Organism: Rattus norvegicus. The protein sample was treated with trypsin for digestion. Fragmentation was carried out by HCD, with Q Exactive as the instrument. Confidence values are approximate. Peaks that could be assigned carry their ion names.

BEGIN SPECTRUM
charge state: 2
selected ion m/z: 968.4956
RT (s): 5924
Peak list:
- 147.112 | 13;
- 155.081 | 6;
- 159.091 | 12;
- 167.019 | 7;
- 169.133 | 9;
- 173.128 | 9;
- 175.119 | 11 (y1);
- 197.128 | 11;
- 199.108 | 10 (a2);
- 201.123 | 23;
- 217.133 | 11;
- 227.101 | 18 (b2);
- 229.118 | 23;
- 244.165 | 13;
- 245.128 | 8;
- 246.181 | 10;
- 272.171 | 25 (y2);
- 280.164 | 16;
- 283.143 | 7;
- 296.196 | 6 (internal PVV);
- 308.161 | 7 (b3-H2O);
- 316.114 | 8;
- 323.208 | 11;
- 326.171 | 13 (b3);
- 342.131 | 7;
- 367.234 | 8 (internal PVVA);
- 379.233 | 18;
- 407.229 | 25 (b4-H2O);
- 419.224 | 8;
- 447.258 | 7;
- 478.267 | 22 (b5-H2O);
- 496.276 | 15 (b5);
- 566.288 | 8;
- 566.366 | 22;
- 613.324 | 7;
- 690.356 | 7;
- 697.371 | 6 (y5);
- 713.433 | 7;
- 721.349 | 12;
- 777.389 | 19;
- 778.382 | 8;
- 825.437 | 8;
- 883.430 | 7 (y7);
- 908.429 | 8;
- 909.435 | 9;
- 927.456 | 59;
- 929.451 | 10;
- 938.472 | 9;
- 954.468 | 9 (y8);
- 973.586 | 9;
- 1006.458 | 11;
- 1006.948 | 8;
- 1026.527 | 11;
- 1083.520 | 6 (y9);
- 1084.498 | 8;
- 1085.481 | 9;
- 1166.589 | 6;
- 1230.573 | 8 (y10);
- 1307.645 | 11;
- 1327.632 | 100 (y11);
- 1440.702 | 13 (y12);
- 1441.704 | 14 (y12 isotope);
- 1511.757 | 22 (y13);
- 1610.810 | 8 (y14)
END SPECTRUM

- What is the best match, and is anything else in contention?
  EPVVALPFEAGEYYVPR
ID confidence: 99%

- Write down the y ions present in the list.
  y1, y2, y5, y7, y8, y9, y10, y11, y12, y13 and y14.

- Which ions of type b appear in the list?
  b2, b3 and b5.